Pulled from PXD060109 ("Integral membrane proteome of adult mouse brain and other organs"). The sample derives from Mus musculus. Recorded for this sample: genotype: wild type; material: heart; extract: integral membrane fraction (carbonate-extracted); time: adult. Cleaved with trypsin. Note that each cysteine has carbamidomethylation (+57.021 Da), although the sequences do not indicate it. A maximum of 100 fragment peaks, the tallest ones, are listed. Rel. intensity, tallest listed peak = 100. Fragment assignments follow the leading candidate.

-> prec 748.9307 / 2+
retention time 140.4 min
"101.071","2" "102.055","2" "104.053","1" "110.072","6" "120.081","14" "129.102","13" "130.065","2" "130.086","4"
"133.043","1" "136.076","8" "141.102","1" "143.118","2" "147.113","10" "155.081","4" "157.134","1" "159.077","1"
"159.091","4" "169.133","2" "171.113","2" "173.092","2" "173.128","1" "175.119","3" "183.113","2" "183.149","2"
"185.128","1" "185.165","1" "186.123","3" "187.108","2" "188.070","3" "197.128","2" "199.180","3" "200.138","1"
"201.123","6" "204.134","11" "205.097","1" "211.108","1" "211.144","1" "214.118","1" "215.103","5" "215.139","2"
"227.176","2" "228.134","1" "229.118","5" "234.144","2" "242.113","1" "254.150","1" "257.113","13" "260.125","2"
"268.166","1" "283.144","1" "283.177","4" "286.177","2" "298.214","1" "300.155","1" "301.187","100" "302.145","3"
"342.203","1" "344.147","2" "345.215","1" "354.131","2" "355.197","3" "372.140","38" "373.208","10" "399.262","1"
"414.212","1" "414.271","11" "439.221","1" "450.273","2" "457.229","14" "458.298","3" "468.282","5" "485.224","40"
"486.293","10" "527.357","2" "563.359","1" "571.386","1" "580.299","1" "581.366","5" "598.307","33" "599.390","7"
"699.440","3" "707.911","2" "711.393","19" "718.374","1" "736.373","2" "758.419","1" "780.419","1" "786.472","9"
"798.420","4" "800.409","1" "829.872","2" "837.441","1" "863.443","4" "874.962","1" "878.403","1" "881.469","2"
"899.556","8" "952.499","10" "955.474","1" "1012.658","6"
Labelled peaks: [(102.055, "Imm-E"), (129.102, "y(1)-H2O"), (130.086, "y(1)-NH3"), (147.113, "y(1)"), (155.081, "internal-PG"), (157.134, "internal-AL-CO"), (173.092, "internal-TA"), (173.128, "internal-IS-CO"), (183.113, "internal-IS-H2O"), (183.149, "internal-IP-CO"), (185.128, "internal-AL"), (186.123, "y(2)-H2O"), (187.108, "y(2)-NH3"), (199.180, "internal-IL-CO"), (201.123, "internal-IS"), (204.134, "y(2)"), (211.144, "internal-IP"), (215.103, "internal-VD"), (227.176, "internal-IL"), (229.118, "a(2)"), (242.113, "internal-STA-H2O"), (257.113, "b(2)"), (260.125, "internal-STA"), (268.166, "internal-IPG"), (283.177, "y(3)-H2O"), (286.177, "internal-TAL"), (298.214, "internal-ALI"), (301.187, "y(3)"), (342.203, "internal-DIL"), (344.147, "a(3)"), (354.131, "b(3)-H2O"), (372.140, "b(3)"), (373.208, "internal-ISTA"), (399.262, "internal-TALI"), (414.271, "y(4)"), (457.229, "a(4)"), (485.224, "b(4)"), (527.357, "y(5)"), (580.299, "b(5)-H2O"), (581.366, "y(6)-NH3"), (598.307, "b(5)"), (699.440, "y(7)"), (711.393, "b(6)"), (780.419, "b(7)-H2O"), (786.472, "y(8)"), (798.420, "b(7)"), (881.469, "b(8)-H2O"), (899.556, "y(9)"), (952.499, "b(9)-H2O")]
Match: [Formyl]-EVDILISTALIPGK (fairly high, 90%)
Elemental formula: C68H117N15O22
Error: -1.9 ppm
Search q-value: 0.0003
Protein's organism: Mus musculus
Measured neutral mass: 1495.847 Da
Residues whose order the peaks leave open: E1-V2, T8-A9